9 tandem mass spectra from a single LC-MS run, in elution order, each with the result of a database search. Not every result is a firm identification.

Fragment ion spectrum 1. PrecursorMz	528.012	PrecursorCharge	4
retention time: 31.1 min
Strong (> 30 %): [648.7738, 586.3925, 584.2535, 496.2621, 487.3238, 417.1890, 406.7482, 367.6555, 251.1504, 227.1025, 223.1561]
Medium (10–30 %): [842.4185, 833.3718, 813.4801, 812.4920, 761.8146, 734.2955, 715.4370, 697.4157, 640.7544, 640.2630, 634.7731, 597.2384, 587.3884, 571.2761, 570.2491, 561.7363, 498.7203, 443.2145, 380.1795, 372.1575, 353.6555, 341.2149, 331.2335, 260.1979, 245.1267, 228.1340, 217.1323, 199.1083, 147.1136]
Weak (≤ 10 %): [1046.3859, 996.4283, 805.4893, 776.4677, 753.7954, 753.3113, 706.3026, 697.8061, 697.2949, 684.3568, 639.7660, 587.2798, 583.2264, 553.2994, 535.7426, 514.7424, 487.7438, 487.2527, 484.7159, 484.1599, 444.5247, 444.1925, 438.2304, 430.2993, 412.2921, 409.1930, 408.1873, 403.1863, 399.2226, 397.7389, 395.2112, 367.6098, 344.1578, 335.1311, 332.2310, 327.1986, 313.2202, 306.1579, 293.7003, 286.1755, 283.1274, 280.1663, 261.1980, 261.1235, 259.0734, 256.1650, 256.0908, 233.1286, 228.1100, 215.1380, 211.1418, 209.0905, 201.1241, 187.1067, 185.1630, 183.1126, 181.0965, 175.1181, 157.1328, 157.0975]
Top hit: HIDC(+57.02)AHVYGNEPEVGVALK selected as M+1
Match probability: 0.99
Monoisotopic mass: 2107.0157 Da | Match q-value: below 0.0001 | Protein's organism: Psylliodes chrysocephalus
Explained peaks: y1 at 147.11, internal VG at 157.10, internal EP-CO at 199.11, internal EP-H2O at 209.09, a2 at 223.16, internal EP at 227.10, internal GVA at 228.13, b2 at 251.15, internal VGV at 256.17, y2 at 260.20, y6 2+ at 293.70, y3 at 331.23, b6 2+ at 367.66, y8-H2O 2+ at 397.74, y8 2+ at 406.75, b7-H2O 2+ at 408.19, y4-H2O at 412.29, b7 2+ at 417.19, y4 at 430.30, internal DC(+57.02)AH at 484.16, y5 at 487.32, b8 2+ at 498.72, internal PEVGVA at 553.30, b10 2+ at 584.25, y6 at 586.39, b5 at 597.24, b11-H2O 2+ at 639.77, b11-NH3 2+ at 640.26, b11 2+ at 648.77, b12 2+ at 697.29, y7-H2O at 697.42, y7 at 715.44, b6 at 734.30, b13-NH3 2+ at 753.31, b13 2+ at 761.81, y8 at 812.49, b7 at 833.37, b8 at 996.43

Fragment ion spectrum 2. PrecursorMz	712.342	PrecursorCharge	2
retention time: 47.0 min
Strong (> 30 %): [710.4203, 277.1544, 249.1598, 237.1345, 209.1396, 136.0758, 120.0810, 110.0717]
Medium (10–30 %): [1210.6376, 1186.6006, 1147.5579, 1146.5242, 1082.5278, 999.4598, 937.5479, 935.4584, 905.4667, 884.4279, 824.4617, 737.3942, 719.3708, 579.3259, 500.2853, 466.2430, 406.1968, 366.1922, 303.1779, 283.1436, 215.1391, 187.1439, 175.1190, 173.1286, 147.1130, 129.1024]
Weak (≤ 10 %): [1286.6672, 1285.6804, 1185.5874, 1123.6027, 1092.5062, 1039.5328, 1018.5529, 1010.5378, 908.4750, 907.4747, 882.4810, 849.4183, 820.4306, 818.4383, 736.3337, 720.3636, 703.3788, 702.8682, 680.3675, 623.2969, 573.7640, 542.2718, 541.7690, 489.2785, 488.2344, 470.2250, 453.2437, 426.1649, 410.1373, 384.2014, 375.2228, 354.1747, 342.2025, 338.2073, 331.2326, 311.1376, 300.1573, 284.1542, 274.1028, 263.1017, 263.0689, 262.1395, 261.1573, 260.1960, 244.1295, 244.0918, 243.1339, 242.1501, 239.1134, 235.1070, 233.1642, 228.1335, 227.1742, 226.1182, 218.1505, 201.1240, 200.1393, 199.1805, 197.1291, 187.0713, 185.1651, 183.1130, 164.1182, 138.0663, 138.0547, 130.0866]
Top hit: LYFDM(+15.99)GTLYQR selected as M+1
Match probability: 0.99
Monoisotopic mass: 1421.6649 Da | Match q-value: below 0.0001 | Protein's organism: Psylliodes chrysocephalus
Explained peaks: F immonium at 120.08, Y immonium at 136.08, y1 at 175.12, a2 at 249.16, b2 at 277.15, y2 at 303.18, internal FDM(+15.99) at 410.14, internal YFD at 426.16, y3 at 466.24, y9-CH4SO 2+ at 541.77, y9-CH4SO 2+ 13C at 542.27, y9 2+ at 573.76, y4 at 579.33, y5 at 680.37, y6-NH3 at 720.36, y6 at 737.39, y7-CH4SO at 820.43, y7 at 884.43, y8-CH4SO at 935.46, y8 at 999.46, y9-CH4SO at 1082.53, y9 at 1146.52

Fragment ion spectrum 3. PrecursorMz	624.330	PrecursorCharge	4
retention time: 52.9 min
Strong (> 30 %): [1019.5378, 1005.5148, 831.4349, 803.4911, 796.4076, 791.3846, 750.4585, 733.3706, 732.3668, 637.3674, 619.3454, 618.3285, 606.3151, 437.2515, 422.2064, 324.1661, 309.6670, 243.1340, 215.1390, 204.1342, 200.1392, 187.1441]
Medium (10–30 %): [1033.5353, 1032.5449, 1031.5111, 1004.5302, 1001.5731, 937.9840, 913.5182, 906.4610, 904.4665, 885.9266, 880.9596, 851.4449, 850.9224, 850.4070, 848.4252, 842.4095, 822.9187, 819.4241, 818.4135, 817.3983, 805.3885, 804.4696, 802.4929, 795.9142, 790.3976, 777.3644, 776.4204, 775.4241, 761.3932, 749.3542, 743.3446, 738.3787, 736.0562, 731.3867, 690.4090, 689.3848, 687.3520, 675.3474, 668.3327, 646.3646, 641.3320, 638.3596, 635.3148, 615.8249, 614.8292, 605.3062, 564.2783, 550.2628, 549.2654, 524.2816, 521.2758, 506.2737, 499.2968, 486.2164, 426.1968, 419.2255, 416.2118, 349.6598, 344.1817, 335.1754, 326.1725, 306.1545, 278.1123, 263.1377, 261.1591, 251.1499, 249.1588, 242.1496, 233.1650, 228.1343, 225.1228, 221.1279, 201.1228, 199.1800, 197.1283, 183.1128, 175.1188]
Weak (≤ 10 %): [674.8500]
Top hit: SVHISLLYNPSHLEAVNPVSMGK selected as M+2
Match probability: 0.99
Monoisotopic mass: 2491.2893 Da | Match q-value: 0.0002 | Protein's organism: Psylliodes chrysocephalus
Explained peaks: internal IS-H2O at 183.11, internal PV at 197.13, internal IS at 201.12, y2 at 204.13, internal LE-CO at 215.14, internal LE-H2O at 225.12, internal LE at 243.13, internal HI at 251.15, internal YN at 278.11, b3-H2O at 306.15, y6 2+ at 309.67, b3 at 324.17, y3 at 335.18, y4 at 422.21, b4 at 437.25, b5-H2O at 506.27, y5 at 521.28, b5 at 524.28, internal PSHLE at 564.28, b11 2+ at 606.32, y6 at 618.33, b6-H2O at 619.35, internal PSHLEA at 635.31, b6 at 637.37, y12 2+ at 641.33, b12 2+ at 674.85, b12 2+ 13C at 675.35, b13 2+ at 731.39, y7 at 732.37, y14 2+ at 733.37, b7 at 750.46, y15 2+ at 790.40, b14 2+ at 795.91, b15-NH3 2+ at 822.92, y8 at 831.43, b16 2+ at 880.96, b8 at 913.52, b17 2+ at 937.98, y19-H2O 2+ at 1019.54, y10 at 1031.51

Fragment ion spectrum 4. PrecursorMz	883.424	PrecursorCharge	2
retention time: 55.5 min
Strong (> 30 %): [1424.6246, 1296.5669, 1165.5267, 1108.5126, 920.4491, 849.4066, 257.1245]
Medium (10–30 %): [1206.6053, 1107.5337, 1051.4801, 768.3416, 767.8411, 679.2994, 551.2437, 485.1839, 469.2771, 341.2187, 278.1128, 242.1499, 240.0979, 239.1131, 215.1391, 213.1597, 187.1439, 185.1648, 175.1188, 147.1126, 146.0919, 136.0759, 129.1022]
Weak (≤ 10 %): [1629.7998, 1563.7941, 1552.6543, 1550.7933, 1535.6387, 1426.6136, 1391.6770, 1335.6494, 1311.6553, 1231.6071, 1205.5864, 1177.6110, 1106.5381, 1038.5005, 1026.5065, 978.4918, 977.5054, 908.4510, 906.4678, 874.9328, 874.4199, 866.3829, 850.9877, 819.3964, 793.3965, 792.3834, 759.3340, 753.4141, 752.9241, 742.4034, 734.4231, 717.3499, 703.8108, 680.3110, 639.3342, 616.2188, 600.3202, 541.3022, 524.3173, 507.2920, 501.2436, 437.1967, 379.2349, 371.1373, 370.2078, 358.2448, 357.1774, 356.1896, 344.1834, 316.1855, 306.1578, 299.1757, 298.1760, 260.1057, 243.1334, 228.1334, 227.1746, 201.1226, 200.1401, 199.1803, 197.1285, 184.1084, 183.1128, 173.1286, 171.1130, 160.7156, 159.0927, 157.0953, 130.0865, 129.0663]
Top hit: VLQQMGGMAGLQNMMR selected as M+1
Match probability: 0.99
Monoisotopic mass: 1763.8303 Da | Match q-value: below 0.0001 | Protein's organism: Psylliodes chrysocephalus
Explained peaks: internal AG at 129.07, internal GL at 171.11, y1 at 175.12, a2 at 185.16, b2 at 213.16, internal LQ at 242.15, internal QQ at 257.12, internal QM at 260.11, y2 at 306.16, b3 at 341.22, internal LQN at 356.19, internal LQQ at 370.21, y3 at 437.20, b4 at 469.28, y4 at 551.24, b5 at 600.32, b6-H2O at 639.33, y5 at 679.30, y14-NH3 2+ at 768.34, y6 at 792.38, y7 at 849.41, precursor-NH3 2+ at 874.42, y8 at 920.45, y9 at 1051.48, y10 at 1108.51, y11 at 1165.53, y12 at 1296.57, y13 at 1424.62, y14-NH3 at 1535.64

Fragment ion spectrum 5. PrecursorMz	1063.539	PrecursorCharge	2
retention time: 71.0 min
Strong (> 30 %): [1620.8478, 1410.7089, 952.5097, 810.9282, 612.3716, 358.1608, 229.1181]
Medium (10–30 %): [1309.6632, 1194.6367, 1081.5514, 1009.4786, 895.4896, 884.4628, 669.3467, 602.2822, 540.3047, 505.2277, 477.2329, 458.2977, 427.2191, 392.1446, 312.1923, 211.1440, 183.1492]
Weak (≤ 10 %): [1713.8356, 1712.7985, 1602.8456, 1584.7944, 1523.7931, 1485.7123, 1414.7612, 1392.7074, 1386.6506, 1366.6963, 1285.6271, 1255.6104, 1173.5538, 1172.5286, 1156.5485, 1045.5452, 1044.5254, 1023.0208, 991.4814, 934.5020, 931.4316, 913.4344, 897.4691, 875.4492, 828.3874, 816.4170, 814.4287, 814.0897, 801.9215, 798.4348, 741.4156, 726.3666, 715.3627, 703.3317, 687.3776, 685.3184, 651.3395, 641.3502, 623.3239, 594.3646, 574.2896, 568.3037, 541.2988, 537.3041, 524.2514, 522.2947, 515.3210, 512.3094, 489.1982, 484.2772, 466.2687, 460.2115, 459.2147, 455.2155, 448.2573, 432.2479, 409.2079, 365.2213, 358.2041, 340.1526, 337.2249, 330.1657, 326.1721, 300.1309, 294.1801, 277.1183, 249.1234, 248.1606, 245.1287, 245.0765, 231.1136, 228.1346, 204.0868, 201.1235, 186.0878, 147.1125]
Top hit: IDEFPITDLEGPGEPGPLTK selected as M+1
Match probability: 0.99
Monoisotopic mass: 2124.0627 Da | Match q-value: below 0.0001 | Protein's organism: Psylliodes chrysocephalus
Explained peaks: y1 at 147.11, internal PI-CO at 183.15, a2 at 201.12, internal PI at 211.14, b2 at 229.12, internal DE at 245.08, internal FP at 245.13, y2 at 248.16, internal EF-CO at 249.12, internal EF at 277.12, internal PIT-H2O at 294.18, internal PIT at 312.19, a3 at 330.17, b3-H2O at 340.15, b3 at 358.16, internal PGPL at 365.22, internal DEF at 392.14, internal PITD at 427.22, y4 at 458.30, internal PGPLT at 466.27, a4 at 477.23, internal DEFP at 489.20, b4 at 505.23, y5 at 515.32, internal PITDL at 540.30, a5 at 574.29, y6-H2O at 594.36, b5 at 602.28, y6 at 612.37, internal PITDLE at 669.35, b6 at 715.36, y7 at 741.42, y8 at 798.43, y16-H2O 2+ at 801.92, y16 2+ at 810.93, b7 at 816.42, y17-H2O 2+ at 875.45, y17 2+ at 884.46, y9 at 895.49, b8-H2O at 913.43, y10-H2O at 934.50, y10 at 952.51, b9 at 1044.53, y11 at 1081.55, y12 at 1194.64, y13 at 1309.66, y14-H2O at 1392.71, y14 at 1410.71, y15 at 1523.79, y16-H2O at 1602.85, y16 at 1620.85

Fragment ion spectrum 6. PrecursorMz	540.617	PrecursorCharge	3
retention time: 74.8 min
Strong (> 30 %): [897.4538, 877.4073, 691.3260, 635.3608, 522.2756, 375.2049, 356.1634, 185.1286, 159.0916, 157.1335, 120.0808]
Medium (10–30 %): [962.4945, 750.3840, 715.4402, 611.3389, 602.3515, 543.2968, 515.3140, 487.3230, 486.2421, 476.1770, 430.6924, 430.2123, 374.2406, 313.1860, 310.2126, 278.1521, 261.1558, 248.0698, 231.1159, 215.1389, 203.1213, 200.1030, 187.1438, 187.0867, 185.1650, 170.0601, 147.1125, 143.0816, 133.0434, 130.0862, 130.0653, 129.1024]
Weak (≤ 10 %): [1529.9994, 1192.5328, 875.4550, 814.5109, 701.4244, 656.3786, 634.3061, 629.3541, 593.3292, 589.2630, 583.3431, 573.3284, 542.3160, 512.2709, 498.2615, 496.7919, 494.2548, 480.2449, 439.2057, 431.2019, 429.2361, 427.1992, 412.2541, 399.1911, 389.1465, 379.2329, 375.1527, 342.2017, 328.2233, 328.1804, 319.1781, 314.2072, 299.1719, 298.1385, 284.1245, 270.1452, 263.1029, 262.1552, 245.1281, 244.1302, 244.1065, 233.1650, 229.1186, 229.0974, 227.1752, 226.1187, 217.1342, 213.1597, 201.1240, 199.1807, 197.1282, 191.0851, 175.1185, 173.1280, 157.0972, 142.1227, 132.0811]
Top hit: LTIVDSIWGMQPMK selected as M+1
Match probability: 0.99
Monoisotopic mass: 1617.8259 Da | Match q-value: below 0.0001 | Protein's organism: Psylliodes chrysocephalus
Explained peaks: y1-H2O at 129.10, y1-NH3 at 130.09, y1 at 147.11, W immonium at 159.09, a2 at 187.14, b2-H2O at 197.13, b2 at 215.14, y2 at 278.15, b3-H2O at 310.21, internal TIV at 314.21, b3 at 328.22, y3 at 375.20, internal TIVD at 429.24, y7-NH3 2+ at 430.69, y7 2+ at 439.21, y4-NH3 at 486.24, b5 at 542.32, b6-H2O at 611.34, b6 at 629.35, y5 at 634.31, y6 at 691.33, y7 at 877.41, y10 at 1192.53

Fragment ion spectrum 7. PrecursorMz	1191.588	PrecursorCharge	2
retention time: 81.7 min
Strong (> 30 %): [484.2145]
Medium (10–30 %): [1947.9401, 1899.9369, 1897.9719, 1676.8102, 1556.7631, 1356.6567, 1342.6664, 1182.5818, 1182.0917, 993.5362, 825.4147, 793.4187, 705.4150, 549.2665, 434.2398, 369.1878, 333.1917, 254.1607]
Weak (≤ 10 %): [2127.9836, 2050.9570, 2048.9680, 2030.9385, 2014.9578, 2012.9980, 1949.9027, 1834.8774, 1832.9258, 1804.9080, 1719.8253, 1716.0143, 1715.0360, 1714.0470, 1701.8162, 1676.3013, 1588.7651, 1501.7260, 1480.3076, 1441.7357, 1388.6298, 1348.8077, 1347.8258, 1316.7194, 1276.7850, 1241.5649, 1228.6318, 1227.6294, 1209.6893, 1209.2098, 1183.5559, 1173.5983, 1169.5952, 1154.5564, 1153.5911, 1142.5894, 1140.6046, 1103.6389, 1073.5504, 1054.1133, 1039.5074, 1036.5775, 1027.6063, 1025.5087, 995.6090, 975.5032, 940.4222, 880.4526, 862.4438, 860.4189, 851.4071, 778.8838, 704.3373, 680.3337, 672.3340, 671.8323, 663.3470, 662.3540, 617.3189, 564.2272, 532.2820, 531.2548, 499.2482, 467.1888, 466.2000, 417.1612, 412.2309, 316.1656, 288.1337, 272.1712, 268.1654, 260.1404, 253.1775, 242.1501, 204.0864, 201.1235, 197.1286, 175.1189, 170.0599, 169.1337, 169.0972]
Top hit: RPDDPVLSIFSN(+0.98)VDYIDTWK selected as M+1
Match probability: 0.90
Monoisotopic mass: 2380.1587 Da | Protein's organism: Psylliodes chrysocephalus
Explained peaks: internal PV-CO at 169.13, internal PV at 197.13, internal LS at 201.12, b2 at 254.16, internal TW-CO at 260.14, internal TW at 288.13, y2-NH3 at 316.17, y2 at 333.19, b3 at 369.19, internal SN(+0.98)VD at 417.16, y3 at 434.24, b4-H2O at 466.20, b4-NH3 at 467.19, b4 at 484.21, y4-H2O at 531.25, y4 at 549.27, y5 at 662.35, b12 2+ at 671.83, b12 2+ 13C at 672.33, b6 at 680.33, b14 2+ at 778.88, b7 at 793.42, y6 at 825.41, y14 2+ at 851.41, b15 2+ at 860.42, b8-H2O at 862.44, b8 at 880.45, b9 at 993.54, y8 at 1039.51, b10 at 1140.60, precursor-H2O 2+ at 1182.09, precursor-NH3 2+ at 1182.58, b11 at 1227.63, b11 13C at 1228.63, y10 at 1241.56, b12 at 1342.67, y11 at 1388.63, b13 at 1441.74, y12 at 1501.73, b14 at 1556.76, y13 at 1588.77, y14 at 1701.82, b15 at 1719.83, a16 at 1804.91, b16 at 1832.93, y16 at 1897.97, b17 at 1947.94, y17 at 2013.00, b18-H2O at 2030.94, b18 at 2048.97, y18 at 2127.98

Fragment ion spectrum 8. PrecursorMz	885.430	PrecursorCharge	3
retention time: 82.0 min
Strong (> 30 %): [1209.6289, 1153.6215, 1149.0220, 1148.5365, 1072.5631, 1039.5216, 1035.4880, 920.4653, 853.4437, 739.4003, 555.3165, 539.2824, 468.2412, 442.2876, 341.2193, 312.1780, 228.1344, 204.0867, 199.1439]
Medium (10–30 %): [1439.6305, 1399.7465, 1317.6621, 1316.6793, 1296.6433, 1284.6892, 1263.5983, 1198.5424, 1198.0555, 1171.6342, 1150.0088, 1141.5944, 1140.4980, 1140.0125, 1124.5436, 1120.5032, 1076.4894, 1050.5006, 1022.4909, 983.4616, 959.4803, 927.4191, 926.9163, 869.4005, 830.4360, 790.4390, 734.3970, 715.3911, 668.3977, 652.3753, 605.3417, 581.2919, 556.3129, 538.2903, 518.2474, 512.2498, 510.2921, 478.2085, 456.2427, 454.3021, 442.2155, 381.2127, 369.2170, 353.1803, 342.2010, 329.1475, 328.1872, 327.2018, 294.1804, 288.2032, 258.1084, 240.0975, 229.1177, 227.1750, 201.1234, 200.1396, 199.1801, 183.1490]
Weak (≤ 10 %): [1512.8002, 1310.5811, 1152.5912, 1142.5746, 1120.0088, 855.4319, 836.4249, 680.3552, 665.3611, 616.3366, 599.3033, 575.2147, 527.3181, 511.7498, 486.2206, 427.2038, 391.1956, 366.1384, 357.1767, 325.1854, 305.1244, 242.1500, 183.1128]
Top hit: INVDLLSEEDNNSGIWNSIASSFK selected as M+2
Match probability: 0.40
Close rivals: INVDLLSEEDN(+0.98)NSGIWNSIASSFK selected as M+1, probability 0.30; INVDLLSEEDNN(+0.98)SGIWNSIASSFK selected as M+1, probability 0.25
Protein's organism: Psylliodes chrysocephalus
Explained peaks (best match): a2 at 200.14, b2 at 228.13, y2 at 294.18, b3 at 327.20, internal VDL at 328.19, internal NVD at 329.15, internal DLL at 342.20, y3 at 381.21, y4 at 468.24, y9-NH3 2+ at 511.75, y9-NH3 2+ 13C at 512.25, a5 at 527.32, b5-NH3 at 538.29, y5 at 539.28, b5 at 555.32, y6 at 652.38, b6 at 668.40, y7 at 739.40, y8-NH3 at 836.42, y8 at 853.44, y9-NH3 at 1022.49, y9 at 1039.52, y10 at 1152.59, y11 at 1209.63, y12 at 1296.64

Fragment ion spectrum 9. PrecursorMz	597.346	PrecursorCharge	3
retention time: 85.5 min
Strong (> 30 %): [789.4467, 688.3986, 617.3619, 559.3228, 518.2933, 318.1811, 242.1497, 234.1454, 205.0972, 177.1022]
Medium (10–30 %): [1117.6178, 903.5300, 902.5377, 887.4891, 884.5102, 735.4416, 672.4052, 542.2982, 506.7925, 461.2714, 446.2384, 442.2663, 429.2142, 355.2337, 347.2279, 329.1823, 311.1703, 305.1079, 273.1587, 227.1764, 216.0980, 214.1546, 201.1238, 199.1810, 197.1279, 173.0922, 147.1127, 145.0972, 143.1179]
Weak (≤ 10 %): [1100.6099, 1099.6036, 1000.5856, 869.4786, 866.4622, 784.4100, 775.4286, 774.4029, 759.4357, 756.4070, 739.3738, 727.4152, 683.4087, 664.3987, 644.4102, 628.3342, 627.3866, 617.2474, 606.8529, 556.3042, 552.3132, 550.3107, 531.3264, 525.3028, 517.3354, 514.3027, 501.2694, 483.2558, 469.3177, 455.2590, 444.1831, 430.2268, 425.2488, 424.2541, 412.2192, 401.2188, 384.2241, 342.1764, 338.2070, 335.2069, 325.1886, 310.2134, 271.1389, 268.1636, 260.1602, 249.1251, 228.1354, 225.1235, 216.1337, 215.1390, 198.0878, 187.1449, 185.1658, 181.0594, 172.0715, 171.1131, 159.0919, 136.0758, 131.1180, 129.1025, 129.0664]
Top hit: GFLQILSQLTAVGNISK selected as M+1
Match probability: 0.99
Monoisotopic mass: 1788.0145 Da | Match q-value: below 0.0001 | Protein's organism: Psylliodes chrysocephalus
Explained peaks: y1-H2O at 129.10, internal AV-CO at 143.12, internal TA-CO at 145.10, y1 at 147.11, internal AV at 171.11, internal GN at 172.07, internal TA at 173.09, a2 at 177.10, internal LT-CO at 187.14, internal LT-H2O at 197.13, internal SQ-H2O at 198.09, internal IL-CO at 199.18, internal LS at 201.12, b2 at 205.10, internal LQ-CO at 214.15, internal LT at 215.14, internal SQ at 216.10, y2-H2O at 216.13, internal IL at 227.18, internal NI at 228.14, y2 at 234.15, internal LQ at 242.15, internal VGN at 271.14, internal LSQ-H2O at 311.17, b3 at 318.18, internal LSQ at 329.18, internal AVGN at 342.18, y3 at 347.23, internal LQI at 355.23, internal VGNI at 384.22, b4-NH3 at 429.21, internal SQLT at 430.23, internal QILS at 442.27, b4 at 446.24, y4 at 461.27, y5-NH3 at 501.27, y10-H2O 2+ at 506.79, y5 at 518.29, a5 at 531.33, b5-NH3 at 542.30, y11-H2O 2+ at 550.31, b5 at 559.32, y12-H2O 2+ at 606.85, y6 at 617.36, a6 at 644.41, b6 at 672.41, y7 at 688.40, y14-H2O 2+ at 727.42, b7 at 759.44, y8 at 789.45, b8-H2O at 869.48, y9-H2O at 884.51, b8 at 887.49, y9 at 902.54, b9 at 1000.59, y11-H2O at 1099.60, y11-H2O 13C at 1100.61, y11 at 1117.62

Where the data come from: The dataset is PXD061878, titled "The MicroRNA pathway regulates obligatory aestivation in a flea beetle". Sample origin: Psylliodes chrysocephalus. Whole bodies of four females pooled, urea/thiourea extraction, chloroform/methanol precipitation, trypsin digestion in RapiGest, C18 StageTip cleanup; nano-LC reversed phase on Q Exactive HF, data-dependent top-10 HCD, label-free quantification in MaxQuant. Sample details: material: whole body, adult females (pool of 4). The proteins underwent trypsin digestion. Precursor fragmentation: HCD.